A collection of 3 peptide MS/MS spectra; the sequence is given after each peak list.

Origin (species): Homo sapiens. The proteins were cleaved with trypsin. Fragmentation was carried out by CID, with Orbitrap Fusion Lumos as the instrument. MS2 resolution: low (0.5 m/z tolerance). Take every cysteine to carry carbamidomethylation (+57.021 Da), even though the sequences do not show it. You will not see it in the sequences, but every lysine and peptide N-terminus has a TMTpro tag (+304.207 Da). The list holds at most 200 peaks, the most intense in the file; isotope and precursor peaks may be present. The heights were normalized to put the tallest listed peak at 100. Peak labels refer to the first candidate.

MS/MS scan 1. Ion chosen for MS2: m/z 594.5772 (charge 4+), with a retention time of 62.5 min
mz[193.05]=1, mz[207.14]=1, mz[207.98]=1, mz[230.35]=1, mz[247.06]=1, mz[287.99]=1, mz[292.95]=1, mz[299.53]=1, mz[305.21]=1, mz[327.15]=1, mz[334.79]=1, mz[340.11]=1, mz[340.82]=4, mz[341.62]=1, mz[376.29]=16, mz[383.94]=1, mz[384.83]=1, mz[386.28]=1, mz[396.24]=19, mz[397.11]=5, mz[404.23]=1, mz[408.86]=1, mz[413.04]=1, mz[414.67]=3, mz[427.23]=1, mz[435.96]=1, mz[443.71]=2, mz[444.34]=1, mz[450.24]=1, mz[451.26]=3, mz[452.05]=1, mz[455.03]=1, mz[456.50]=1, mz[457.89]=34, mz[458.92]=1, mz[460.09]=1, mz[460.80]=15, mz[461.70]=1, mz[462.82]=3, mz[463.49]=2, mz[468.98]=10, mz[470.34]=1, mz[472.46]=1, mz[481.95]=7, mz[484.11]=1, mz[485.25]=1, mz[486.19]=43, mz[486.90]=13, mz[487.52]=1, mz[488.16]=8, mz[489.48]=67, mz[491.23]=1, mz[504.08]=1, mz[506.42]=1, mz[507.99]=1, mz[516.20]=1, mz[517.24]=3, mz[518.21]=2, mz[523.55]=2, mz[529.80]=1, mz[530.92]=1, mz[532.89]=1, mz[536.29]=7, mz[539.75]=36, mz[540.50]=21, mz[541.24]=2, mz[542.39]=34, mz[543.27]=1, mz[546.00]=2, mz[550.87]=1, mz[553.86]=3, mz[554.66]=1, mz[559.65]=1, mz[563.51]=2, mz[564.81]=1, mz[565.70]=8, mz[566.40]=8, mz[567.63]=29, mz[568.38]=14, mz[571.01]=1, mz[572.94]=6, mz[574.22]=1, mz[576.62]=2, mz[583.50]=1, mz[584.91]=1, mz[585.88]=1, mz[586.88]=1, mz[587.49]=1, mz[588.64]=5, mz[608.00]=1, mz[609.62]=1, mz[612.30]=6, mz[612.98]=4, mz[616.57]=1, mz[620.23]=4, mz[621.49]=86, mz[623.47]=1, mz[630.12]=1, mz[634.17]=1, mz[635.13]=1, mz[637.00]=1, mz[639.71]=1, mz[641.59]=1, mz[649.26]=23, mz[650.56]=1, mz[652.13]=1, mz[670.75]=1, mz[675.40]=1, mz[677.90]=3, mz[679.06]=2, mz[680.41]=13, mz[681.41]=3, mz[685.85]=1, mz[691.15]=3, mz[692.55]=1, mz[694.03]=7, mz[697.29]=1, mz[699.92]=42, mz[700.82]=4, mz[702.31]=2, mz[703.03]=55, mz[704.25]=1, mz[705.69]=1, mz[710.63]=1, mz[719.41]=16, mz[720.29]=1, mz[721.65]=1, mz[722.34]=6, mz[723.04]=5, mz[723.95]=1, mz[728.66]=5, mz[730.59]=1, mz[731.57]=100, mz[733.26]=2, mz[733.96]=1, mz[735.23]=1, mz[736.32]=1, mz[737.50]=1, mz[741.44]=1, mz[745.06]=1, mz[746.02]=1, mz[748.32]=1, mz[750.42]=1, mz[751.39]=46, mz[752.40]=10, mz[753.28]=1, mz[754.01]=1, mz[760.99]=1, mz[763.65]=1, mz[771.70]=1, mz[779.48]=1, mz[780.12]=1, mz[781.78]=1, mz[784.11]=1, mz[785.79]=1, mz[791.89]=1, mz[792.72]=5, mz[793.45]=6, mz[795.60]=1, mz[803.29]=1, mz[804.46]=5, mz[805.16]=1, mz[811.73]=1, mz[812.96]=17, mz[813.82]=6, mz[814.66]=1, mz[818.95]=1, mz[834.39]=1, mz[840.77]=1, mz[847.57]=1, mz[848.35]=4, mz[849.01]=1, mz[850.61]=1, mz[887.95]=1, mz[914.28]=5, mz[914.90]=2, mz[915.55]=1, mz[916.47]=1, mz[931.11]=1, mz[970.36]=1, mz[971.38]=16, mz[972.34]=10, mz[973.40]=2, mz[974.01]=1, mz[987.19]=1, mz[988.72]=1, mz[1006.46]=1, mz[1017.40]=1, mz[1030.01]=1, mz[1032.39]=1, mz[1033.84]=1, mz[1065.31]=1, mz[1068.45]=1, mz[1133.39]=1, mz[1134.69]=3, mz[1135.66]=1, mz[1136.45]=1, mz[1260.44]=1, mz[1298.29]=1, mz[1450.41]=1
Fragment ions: 376.29 [a_1 or b_4²⁺], 396.24 [y_4²⁺], 414.67 [y_8³⁺], 457.89 [b_5²⁺], 460.80 [y_5²⁺], 468.98 [y_9³⁺], 488.16 [y_10³⁺], 489.48 [y_6²⁺ or a_2], 517.24 [b_2], 539.75 [y_7²⁺], 542.39 [y_11³⁺], 566.40 [y_12³⁺], 567.63 [b_7²⁺], 612.30 [y_8-H2O²⁺], 621.49 [y_8²⁺], 649.26 [b_8²⁺], 680.41 [b_3], 681.41 [b_3 iso1], 699.92 [b_9²⁺], 703.03 [y_9²⁺], 719.41 [b_10-H2O²⁺], 722.34 [y_10-H2O²⁺], 731.57 [y_10²⁺], 751.39 [b_4], 752.40 [b_4 iso1], 812.96 [y_11²⁺], 848.35 [y_12²⁺], 914.28 [b_5], 971.38 [b_6], 972.34 [b_6 iso1], 1134.69 [b_7], 1135.66 [b_7 iso1]
Top candidate: VLYAYGYYTGEPSKR
Match confidence: 0.99
Alternative assignments: none
Modifications: only the fixed ones
Chemical formula: C99[13C]14H169N21[15N]4O30
Error: -0.9 ppm
Intensity explained: 71%
Protein match: Glutathione S-transferase 3, mitochondrial (MGST3, O14880)
Location: 98-112

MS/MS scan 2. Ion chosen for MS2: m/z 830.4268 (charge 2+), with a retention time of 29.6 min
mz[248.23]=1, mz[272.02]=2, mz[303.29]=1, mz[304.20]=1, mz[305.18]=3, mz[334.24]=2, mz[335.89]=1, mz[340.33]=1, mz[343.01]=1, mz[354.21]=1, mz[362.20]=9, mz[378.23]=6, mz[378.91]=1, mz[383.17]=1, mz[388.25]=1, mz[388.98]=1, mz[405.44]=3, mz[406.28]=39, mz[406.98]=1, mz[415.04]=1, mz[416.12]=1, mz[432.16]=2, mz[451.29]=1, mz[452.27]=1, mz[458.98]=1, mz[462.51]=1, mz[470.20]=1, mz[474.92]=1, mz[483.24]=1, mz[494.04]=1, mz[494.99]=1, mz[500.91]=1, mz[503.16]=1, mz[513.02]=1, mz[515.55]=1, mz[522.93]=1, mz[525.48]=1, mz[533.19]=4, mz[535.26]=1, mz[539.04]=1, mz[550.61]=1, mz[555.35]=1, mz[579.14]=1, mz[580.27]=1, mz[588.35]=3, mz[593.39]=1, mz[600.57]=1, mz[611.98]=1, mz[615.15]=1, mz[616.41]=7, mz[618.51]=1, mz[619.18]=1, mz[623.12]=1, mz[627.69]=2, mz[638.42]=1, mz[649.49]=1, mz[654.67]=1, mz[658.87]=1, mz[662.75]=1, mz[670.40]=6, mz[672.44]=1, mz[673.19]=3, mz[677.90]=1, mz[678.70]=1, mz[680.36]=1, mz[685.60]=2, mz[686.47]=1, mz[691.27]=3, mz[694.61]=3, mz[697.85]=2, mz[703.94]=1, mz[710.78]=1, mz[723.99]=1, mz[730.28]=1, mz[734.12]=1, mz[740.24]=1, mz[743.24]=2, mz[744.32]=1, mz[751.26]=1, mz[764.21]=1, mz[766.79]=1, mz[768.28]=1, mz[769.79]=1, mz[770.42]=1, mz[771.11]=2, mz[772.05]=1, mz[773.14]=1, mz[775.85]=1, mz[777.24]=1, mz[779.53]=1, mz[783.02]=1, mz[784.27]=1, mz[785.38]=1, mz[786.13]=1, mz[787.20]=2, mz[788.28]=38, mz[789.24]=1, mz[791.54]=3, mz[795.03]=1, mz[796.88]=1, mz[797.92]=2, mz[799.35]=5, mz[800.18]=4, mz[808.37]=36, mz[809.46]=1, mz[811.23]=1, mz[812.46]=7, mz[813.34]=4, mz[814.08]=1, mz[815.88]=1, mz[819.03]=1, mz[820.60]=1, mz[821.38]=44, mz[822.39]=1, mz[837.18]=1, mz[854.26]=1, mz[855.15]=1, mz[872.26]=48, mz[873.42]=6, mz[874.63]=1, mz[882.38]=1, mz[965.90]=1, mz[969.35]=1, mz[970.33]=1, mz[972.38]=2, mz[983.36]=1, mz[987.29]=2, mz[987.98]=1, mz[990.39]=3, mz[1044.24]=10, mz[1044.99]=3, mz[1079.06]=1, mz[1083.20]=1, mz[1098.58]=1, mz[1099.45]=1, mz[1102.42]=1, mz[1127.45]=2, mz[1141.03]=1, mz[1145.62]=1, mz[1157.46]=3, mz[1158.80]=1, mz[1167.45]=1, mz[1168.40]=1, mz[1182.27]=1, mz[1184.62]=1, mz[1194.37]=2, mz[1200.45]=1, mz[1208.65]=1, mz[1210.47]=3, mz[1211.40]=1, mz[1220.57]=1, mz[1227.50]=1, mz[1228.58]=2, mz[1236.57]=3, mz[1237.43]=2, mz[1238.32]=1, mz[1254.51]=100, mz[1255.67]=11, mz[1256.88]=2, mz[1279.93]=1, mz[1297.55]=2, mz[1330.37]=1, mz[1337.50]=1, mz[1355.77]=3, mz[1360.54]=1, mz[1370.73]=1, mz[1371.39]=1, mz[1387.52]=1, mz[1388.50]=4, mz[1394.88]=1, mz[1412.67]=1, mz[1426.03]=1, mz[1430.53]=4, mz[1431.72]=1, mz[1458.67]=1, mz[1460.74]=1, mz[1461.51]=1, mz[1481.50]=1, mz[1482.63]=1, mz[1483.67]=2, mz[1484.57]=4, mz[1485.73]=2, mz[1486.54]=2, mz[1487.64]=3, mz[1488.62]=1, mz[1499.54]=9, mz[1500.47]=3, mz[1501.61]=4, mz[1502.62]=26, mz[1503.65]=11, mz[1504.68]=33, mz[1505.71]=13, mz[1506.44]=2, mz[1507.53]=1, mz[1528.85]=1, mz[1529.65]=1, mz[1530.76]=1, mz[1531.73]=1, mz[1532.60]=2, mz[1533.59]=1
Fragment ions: 378.23 [a_1], 406.28 [b_1], 432.16 [y_3], 533.19 [y_4], 588.35 [a_3], 616.41 [b_3], 627.69 [y_11²⁺], 670.40 [y_5], 673.19 [b_4], 788.28 [b_5], 789.24 [b_5 iso1], 821.38 [p-H2O²⁺], 872.26 [y_7], 873.42 [y_7 iso1], 990.39 [b_7], 1044.24 [y_9], 1157.46 [y_10], 1210.47 [b_9-H2O], 1211.40 [b_9-H2O iso1], 1228.58 [b_9], 1236.57 [y_11-H2O], 1237.43 [y_11-H2O iso1], 1254.51 [y_11], 1255.67 [y_11 iso1], 1388.50 [b_10]
Top candidate: TPLGDTTHTCPR
Match confidence: 0.99
Alternative assignments: none
Modifications: only the fixed ones
Chemical formula: C63[13C]7H115N19[15N]2O23S
Error: +1.2 ppm
Intensity explained: 53%
Protein match: Immunoglobulin heavy constant gamma 3 (IGHG3, P01860)
Location: 102-113

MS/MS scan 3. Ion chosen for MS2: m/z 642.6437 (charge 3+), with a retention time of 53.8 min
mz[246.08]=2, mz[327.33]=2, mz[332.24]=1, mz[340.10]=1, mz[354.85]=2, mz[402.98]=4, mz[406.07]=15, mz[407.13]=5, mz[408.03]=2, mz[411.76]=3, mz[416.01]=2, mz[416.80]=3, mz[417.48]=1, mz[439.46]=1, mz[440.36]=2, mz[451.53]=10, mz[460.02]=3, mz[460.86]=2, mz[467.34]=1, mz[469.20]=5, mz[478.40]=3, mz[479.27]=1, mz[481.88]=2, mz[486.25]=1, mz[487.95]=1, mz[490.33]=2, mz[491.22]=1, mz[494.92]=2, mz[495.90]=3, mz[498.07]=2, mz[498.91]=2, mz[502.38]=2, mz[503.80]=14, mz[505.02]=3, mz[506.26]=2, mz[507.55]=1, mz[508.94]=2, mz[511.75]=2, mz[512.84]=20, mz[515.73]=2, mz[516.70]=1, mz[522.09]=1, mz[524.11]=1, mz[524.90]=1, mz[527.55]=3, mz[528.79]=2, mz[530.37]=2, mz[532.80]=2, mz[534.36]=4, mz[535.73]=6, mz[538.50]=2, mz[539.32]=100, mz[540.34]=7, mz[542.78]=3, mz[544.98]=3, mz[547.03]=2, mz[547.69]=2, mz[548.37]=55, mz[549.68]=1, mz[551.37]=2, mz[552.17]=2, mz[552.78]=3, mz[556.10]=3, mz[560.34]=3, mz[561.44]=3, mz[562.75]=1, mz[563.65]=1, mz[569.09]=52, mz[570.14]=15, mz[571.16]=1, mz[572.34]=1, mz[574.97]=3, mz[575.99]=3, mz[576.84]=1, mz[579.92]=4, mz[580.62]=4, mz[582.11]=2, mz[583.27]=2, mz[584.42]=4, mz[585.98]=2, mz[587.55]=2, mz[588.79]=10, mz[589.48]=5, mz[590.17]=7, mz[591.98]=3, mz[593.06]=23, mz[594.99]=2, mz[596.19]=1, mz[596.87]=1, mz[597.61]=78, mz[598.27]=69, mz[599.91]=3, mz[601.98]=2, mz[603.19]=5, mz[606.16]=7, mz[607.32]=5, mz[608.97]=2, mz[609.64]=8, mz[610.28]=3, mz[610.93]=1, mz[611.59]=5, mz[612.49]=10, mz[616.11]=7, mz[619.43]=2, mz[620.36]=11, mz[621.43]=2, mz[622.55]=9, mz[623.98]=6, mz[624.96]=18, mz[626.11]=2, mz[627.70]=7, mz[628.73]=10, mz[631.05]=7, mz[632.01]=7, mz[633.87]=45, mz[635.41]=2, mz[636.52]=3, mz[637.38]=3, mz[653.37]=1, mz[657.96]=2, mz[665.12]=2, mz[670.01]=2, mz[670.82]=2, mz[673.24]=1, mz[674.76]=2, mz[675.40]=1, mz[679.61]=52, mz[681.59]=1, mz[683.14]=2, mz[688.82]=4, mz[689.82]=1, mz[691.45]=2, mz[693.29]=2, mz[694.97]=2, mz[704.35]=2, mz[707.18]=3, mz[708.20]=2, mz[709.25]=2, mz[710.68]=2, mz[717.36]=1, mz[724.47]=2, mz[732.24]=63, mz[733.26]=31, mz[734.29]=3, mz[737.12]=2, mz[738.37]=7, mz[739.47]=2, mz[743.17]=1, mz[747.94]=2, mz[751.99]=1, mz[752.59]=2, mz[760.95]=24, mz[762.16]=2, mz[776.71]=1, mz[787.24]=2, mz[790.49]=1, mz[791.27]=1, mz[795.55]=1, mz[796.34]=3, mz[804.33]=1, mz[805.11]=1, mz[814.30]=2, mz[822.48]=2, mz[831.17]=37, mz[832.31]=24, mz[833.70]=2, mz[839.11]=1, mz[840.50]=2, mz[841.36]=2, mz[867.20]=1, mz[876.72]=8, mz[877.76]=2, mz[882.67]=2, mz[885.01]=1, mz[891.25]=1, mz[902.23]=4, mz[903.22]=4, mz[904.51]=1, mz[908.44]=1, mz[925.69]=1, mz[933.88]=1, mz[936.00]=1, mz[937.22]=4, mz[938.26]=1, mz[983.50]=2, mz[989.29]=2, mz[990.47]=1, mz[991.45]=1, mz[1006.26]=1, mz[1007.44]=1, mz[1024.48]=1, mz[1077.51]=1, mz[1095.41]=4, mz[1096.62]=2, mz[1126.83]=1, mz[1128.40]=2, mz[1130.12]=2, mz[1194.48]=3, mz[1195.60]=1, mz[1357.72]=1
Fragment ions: 406.07 [y_3], 407.13 [y_3 iso1], 451.53 [y_7²⁺], 503.80 [b_7-H2O²⁺], 512.84 [b_7²⁺], 539.32 [b_8-H2O²⁺], 548.37 [b_8²⁺], 552.78 [y_9²⁺], 569.09 [y_4], 570.14 [y_4 iso1], 588.79 [b_9-H2O²⁺], 597.61 [b_9²⁺], 606.16 [b_3], 679.61 [b_10²⁺], 693.29 [b_4], 732.24 [y_5], 733.26 [y_5 iso1], 760.95 [b_11²⁺], 822.48 [b_5], 831.17 [y_6], 832.31 [y_6 iso1], 876.72 [b_13²⁺], 902.23 [y_7], 937.22 [b_6], 938.26 [b_6 iso1], 1095.41 [b_8], 1194.48 [b_9], 1195.60 [b_9 iso1]
Top candidate: SLTSEDSAVYYCAR
Match confidence: 0.99
Alternative assignments: none
Modifications: only the fixed ones
Chemical formula: C76[13C]7H129N19[15N]2O29S
Error: -3.6 ppm
Intensity explained: 53%